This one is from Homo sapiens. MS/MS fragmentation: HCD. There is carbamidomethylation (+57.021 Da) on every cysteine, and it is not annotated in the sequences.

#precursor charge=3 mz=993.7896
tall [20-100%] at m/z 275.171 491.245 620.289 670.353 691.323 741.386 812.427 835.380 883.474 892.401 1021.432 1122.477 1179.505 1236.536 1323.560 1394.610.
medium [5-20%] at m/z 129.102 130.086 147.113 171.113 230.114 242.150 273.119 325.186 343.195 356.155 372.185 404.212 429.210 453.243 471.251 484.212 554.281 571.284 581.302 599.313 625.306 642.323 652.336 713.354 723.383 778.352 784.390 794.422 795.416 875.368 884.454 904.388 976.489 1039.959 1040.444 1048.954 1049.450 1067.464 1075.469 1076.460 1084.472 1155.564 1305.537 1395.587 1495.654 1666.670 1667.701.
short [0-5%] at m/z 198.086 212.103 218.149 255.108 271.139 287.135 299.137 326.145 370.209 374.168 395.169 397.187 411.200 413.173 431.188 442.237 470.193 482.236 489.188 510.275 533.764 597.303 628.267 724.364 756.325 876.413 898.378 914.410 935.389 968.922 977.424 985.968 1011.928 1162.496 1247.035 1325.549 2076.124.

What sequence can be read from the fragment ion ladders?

The 3+ precursor ion, m/z 993.7896, has neutral mass 2978.347 Da.

From the C-terminus, the y series, with water plus one proton (19.018) as its origin:
y1 147.113: +128.095 = K
y2 218.149: +71.036 = A
y3 275.171: +57.022 = G
y4 404.212: +129.041 = E
y5 491.245: +87.033 = S
y6 620.289: +129.044 = E
y7 691.323: +71.034 = A
y8 778.352: +87.029 = S
y9 835.380: +57.028 = G
y10 892.401: +57.021 = G
y11 1021.432: +129.031 = E
y12 1122.477: +101.045 = T
y13 1179.505: +57.028 = G
y14 1236.536: +57.031 = G
y15 1323.560: +87.024 = S
y16 1394.610: +71.050 = A
y17 1495.654: +101.044 = T
Delta (MH+ - last y): 1483.70 = an open gap

b ladder (N-terminus first), start = proton (1.007):
b2 171.113: +170.106 = a gap that may be A + V, or G + L/I (this step gives no order)
b3 242.150: +71.037 = A
b4 343.195: +101.045 = T
b5 471.251: +128.056 = Q
b? 599.313: +128.062 = a gap that may be Q, or A + G (this step gives no order)
b? 670.353: +71.040 = A
b? 741.386: +71.033 = A
b? 812.427: +71.041 = A
b? 883.474: +71.047 = A

Joining the ladders at b 883.474 and y 1495.654: 601.23 = an open gap

From these steps alone: <gap 170.106>ATQ<gap 128.062>AAAA<gap 601.23>TASGGTEGGSAESEGAK.

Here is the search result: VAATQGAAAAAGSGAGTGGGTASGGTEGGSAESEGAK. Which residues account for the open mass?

Gap 170.106 -> VA (170.106)
Gap 128.062 -> GA (128.059)
Gap 601.23 -> GSGAGTGGG (601.246)
The peptide's calculated mass is 2978.345 Da.

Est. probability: 99%
Identified fragments:
* 147.113 = y1
* 218.149 = y2
* 275.171 = y3
* 404.212 = y4
* 491.245 = y5
* 620.289 = y6
* 691.323 = y7
* 778.352 = y8
* 835.380 = y9
* 892.401 = y10
* 1021.432 = y11
* 1122.477 = y12
* 1179.505 = y13
* 1236.536 = y14
* 1323.560 = y15
* 1394.610 = y16
* 1495.654 = y17
* 1048.954 = y26++
* 1084.472 = y27++
* 171.113 = b2
* 242.150 = b3
* 343.195 = b4
* 471.251 = b5
* 599.313 = b7
* 670.353 = b8
* 741.386 = b9
* 812.427 = b10
* 883.474 = b11
* 1155.564 = b15
* 129.102 = y1-H2O
* 130.086 = y1-NH3
* 875.368 = y10-NH3
* 1162.496 = y13-NH3
* 1305.537 = y15-H2O
* 904.388 = y22-NH3++
* 1011.928 = y25-NH3++
* 1039.959 = y26-H2O++
* 1040.444 = y26-NH3++
* 1075.469 = y27-H2O++
* 325.186 = b4-H2O
* 453.243 = b5-H2O
* 510.275 = b6-H2O
* 581.302 = b7-H2O
* 652.336 = b8-H2O
* 723.383 = b9-H2O
* 724.364 = b9-NH3
* 794.422 = b10-H2O
* 212.103 = int(TQ-H2O)
* 230.114 = int(TQ)
* 271.139 = int(GAAA)
* 273.119 = int(AGSG)
* 287.135 = int(TQG)
* 372.185 = int(AATQ)
* 1049.450 = y26++ isotope